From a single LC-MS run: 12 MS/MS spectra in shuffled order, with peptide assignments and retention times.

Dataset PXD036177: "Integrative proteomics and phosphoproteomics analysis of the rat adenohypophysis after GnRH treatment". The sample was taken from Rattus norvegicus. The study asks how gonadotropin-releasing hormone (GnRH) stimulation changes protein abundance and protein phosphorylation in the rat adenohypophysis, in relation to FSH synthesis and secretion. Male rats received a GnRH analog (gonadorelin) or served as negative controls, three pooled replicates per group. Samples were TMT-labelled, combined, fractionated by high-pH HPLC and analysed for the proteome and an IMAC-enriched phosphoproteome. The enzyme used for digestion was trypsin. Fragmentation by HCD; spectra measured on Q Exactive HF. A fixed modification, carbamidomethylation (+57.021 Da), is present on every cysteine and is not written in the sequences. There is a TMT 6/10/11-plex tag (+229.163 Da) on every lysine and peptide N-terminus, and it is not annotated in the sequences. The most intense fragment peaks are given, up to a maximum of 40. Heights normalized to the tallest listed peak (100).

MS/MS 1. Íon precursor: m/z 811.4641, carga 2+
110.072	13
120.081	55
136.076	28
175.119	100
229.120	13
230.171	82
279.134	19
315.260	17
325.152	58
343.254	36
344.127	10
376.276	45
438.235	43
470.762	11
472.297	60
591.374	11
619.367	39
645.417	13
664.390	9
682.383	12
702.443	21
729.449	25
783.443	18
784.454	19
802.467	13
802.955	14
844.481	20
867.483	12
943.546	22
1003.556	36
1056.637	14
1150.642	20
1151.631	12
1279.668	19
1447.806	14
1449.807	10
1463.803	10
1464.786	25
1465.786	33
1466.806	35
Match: LEFPQVLYLDR [0.99]
Matched peaks:
120.081	Imm-F
136.076	Imm-Y
175.119	y1
229.120	LD internal
230.171	cleaved tag
315.260	a1
343.254	b1
472.297	b2
591.374	a3
619.367	b3
802.955	precursor-NH3^2
844.481	b5
943.546	b6
1003.556	y8
1056.637	b7
1279.668	y10
1447.806	b10
Retention time: 50.9 min

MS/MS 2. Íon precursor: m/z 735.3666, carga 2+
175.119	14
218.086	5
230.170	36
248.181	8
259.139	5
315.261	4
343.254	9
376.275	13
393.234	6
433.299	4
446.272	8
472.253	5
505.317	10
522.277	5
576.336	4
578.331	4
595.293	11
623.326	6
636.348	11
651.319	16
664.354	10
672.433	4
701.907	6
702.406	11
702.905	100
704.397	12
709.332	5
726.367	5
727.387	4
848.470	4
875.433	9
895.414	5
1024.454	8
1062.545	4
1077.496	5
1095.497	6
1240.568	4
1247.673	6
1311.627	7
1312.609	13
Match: YSDNWEAVTR [0.99]
Matched peaks:
175.119	y1
230.170	cleaved tag
259.139	y2-NH3
393.234	b1
446.272	y4
595.293	b3
709.332	b4
726.367	precursor-H2O^2
875.433	y7
895.414	b5
1024.454	b6
1077.496	y9
1095.497	b7
Retention time: 31.3 min

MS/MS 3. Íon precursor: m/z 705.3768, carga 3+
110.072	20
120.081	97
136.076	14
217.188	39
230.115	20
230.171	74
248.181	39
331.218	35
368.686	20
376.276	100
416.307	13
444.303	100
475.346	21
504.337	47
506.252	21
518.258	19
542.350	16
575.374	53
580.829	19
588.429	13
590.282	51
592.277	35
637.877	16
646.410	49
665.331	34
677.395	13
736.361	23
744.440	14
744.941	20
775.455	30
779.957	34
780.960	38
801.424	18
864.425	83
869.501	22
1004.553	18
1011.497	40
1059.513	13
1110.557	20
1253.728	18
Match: GCAFAQFVTQEAAQK [0.99]
Matched peaks:
120.081	Imm-F
230.115	TQ internal
230.171	cleaved tag
376.276	y1
504.337	y2
518.258	b3
575.374	y3
646.410	y4
665.331	b4
736.361	b5
775.455	y5
864.425	b6
1004.553	y7
1011.497	b7
1110.557	b8
Retention time: 46.9 min

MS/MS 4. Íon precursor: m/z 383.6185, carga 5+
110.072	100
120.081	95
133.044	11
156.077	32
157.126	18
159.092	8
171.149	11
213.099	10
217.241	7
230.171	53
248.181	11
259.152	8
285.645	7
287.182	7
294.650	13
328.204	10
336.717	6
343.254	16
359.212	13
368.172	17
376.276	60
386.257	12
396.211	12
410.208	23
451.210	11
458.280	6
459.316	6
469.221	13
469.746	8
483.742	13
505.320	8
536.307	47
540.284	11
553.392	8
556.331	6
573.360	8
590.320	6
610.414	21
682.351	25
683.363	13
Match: EWHHFLVVNM[+15.9949]K [0.90]
Matched peaks:
110.072	Imm-H
120.081	Imm-F
159.092	Imm-W
230.171	cleaved tag
359.212	b1
376.276	y1
410.208	b4^2
459.316	y2-CH4SO
483.742	b5^2
540.284	b6^2
573.360	y3-CH4SO
682.351	b3
Retention time: 29.4 min

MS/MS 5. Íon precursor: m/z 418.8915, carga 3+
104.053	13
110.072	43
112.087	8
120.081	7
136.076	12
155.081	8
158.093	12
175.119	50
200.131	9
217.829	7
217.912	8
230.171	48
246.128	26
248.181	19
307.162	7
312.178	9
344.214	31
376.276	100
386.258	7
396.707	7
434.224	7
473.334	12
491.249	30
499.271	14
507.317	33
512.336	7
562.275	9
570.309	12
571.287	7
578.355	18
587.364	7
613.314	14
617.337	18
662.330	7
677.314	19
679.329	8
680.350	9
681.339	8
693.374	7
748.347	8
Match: NM[+15.9949]ADAMK [0.99]
Matched peaks:
104.053	Imm-M
230.171	cleaved tag
344.214	b1
376.276	y1
491.249	b2
507.317	y2
578.355	y3
613.314	b4-CH4SO
677.314	b4
748.347	b5
Retention time: 17.2 min

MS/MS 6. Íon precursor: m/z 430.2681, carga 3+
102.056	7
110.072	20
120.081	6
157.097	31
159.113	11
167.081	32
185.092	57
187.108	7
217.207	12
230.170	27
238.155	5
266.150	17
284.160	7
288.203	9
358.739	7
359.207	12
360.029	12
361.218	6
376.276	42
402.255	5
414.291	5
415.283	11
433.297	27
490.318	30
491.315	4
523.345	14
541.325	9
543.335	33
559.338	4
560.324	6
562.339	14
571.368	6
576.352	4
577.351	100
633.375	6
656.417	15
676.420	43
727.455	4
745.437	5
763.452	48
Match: ALEIAEGK [0.99]
Matched peaks:
102.056	Imm-E
230.170	cleaved tag
376.276	y1
414.291	b2
415.283	y2-H2O
433.297	y2
543.335	b3
562.339	y3
633.375	y4
656.417	b4
727.455	b5
Retention time: 35.0 min

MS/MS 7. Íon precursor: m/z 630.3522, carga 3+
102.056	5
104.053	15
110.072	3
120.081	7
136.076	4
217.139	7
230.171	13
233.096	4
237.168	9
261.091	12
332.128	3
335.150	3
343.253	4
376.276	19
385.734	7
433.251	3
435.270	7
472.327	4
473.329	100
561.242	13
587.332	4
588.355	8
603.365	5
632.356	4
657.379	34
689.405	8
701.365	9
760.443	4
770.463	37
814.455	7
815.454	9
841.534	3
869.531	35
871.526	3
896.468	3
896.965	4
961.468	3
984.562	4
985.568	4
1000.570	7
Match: LAQDLVMEATDPK [0.99]
Matched peaks:
102.056	Imm-E
104.053	Imm-M
230.171	cleaved tag
233.096	ME-CO internal
237.168	y2^2
261.091	ME internal
332.128	MEA internal
343.253	b1
376.276	y1
473.329	y2
588.355	y3
657.379	b4
689.405	y4
760.443	y5
770.463	b5
841.534	a6
869.531	b6
1000.570	b7
Retention time: 48.1 min

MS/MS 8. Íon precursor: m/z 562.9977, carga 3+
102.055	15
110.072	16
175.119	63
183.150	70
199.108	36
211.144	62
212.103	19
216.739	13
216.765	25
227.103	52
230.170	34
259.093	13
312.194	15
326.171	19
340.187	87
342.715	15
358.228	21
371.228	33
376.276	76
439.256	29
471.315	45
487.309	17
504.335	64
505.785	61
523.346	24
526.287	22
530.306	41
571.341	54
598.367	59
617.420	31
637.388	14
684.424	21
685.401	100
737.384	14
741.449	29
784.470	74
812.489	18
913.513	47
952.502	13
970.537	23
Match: AAAQLGAEELQK [0.99]
Matched peaks:
102.055	Imm-E
230.170	cleaved tag
376.276	y1
439.256	y10^3
487.309	y2-NH3
504.335	y2
571.341	b4
617.420	y3
684.424	b5
741.449	b6
812.489	b7
Retention time: 34.5 min

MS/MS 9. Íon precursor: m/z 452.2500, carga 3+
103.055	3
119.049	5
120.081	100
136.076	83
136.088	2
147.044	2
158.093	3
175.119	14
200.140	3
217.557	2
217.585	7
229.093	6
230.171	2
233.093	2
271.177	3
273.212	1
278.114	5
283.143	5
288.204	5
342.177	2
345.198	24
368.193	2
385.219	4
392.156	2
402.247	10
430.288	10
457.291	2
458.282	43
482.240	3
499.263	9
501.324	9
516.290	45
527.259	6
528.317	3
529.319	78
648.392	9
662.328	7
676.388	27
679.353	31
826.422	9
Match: DLAFYNNIR [0.99]
Matched peaks:
120.081	Imm-F
136.076	Imm-Y
158.093	y1-NH3
175.119	y1
229.093	NN internal
230.171	cleaved tag
271.177	y2-NH3
278.114	YN internal
288.204	y2
342.177	NNI internal
345.198	b1
385.219	y3-NH3
392.156	YNN internal
402.247	y3
430.288	a2
458.282	b2
499.263	y4-NH3
501.324	a3
516.290	y4
529.319	b3
648.392	a4
662.328	y5-NH3
676.388	b4
679.353	y5
826.422	y6
Retention time: 39.2 min

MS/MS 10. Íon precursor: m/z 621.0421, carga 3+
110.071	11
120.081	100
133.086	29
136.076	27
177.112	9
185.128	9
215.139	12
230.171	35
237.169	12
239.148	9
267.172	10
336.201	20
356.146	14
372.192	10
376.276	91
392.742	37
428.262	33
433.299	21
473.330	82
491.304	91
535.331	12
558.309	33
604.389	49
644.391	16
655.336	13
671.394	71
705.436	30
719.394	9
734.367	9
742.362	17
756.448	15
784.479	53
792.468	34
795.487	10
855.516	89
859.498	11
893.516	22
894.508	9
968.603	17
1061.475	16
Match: EQAILALTSTLDK [0.99]
Matched peaks:
185.128	AI internal
215.139	LT internal
230.171	cleaved tag
376.276	y1
491.304	y2
558.309	b3
604.389	y3
671.394	b4
705.436	y4
784.479	b5
792.468	y5
855.516	b6
893.516	y6
968.603	b7
Retention time: 50.3 min

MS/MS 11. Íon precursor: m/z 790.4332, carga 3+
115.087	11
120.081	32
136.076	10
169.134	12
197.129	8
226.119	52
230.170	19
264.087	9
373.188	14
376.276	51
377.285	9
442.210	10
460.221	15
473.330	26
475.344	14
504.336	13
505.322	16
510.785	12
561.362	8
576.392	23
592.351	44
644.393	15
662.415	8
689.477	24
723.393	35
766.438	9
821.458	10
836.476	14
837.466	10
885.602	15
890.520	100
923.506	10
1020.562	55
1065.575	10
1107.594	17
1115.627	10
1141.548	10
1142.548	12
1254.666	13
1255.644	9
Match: FLATEVPQFSPSLMSEK [0.99]
Matched peaks:
120.081	Imm-F
169.134	VP-CO internal
197.129	VP internal
226.119	PQ internal
230.170	cleaved tag
373.188	PQF internal
376.276	y1
460.221	PQFS internal
505.322	y2
510.785	y7^2
561.362	b3
592.351	y3
644.393	b4-H2O
662.415	b4
723.393	y4
836.476	y5
890.520	b6
923.506	y6
1020.562	y7
1107.594	y8
1115.627	b8
1254.666	y9
Further peaks fit a co-eluting peptide: ILYM[+15.9949]MDEINNPVLTVK, 3+, precursor 789.78. Ions: y2 475.344, y3 576.392, y4 689.477, b4 766.438, y6 885.602, b7 1141.548
Retention time: 50.8 min

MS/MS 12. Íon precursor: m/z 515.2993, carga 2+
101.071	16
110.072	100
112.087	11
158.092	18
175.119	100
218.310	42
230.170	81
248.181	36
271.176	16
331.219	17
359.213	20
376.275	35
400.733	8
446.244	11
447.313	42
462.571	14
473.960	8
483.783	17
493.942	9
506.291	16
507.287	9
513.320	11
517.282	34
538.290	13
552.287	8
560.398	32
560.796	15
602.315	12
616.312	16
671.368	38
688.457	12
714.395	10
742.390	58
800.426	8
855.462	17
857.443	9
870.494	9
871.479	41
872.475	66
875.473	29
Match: ESAPGALR [0.98]
Matched peaks:
112.087	Imm-R-NH3
158.092	y1-NH3
175.119	y1
230.170	cleaved tag
271.176	y2-NH3
331.219	a1
359.213	b1
446.244	b2
506.291	precursor-H2O^2
513.320	y5
517.282	b3
671.368	b5
714.395	a6
742.390	b6
855.462	b7
Retention time: 16.0 min